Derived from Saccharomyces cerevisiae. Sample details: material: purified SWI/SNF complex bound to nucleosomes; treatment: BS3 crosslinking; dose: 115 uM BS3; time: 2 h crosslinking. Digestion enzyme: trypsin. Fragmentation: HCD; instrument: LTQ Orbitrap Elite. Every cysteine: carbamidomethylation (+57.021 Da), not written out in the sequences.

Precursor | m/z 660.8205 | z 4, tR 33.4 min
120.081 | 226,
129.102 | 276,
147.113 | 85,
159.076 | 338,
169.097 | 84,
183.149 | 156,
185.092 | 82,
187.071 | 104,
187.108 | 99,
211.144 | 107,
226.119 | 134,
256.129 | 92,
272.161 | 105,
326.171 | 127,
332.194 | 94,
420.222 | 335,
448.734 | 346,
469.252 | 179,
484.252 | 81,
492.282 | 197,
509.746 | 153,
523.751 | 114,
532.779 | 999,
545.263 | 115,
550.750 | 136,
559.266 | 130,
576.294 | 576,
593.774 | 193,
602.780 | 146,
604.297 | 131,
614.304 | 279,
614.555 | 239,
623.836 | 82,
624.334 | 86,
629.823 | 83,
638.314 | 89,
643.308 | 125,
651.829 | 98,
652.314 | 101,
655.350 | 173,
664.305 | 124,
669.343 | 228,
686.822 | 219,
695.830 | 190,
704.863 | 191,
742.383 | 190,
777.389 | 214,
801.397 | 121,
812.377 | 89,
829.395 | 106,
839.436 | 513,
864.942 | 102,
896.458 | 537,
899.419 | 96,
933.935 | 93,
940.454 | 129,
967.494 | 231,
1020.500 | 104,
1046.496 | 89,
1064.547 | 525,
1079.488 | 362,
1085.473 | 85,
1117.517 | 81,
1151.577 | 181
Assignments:
147.113 → y1 +K
332.194 → y3 +NA
469.252 → y4 +H
655.350 → y6 +SV
742.383 → y7 +S
839.436 → y8 +P
420.222 → y8++
896.458 → y9 +G
448.734 → y9++
967.494 → y10 +A
484.252 → y10++
1064.547 → y11 +P
532.779 → y11++
1151.577 → y12 +S
576.294 → y12++
669.343 → y14++ +SV
704.863 → y15++ +A
614.304 → y24++++
187.071 → b2 +N[+0.9840]A
1085.473 → b10
129.102 → y1-H2O
159.076 → a2
256.129 → a3
169.097 → internal AP
183.149 → internal PL-CO
185.092 → internal SP
187.108 → internal SV
211.144 → internal PL
226.119 → internal PAG
326.171 → internal PLD
120.081 → immonium F
614.555 → y24++++ M+1
Best candidate: N[+0.9840]APLDSKDENFASVSPAGPSSVHNAK
Reliability: probable
Other contenders: NAPLDSKDEN[+0.9840]FASVSPAGPSSVHNAK - unlikely
Modified residues: deamidation on N1 | Explained intensity: 65% | Cleavages seen: 14 of 25 | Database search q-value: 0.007 | Source protein: Transcription regulatory protein SNF2 (SNF2, P22082) | Protein positions: 344-369 | Order taken from the database: N1-A2, P3-N10, S13-V14, S21-V22, N24-A25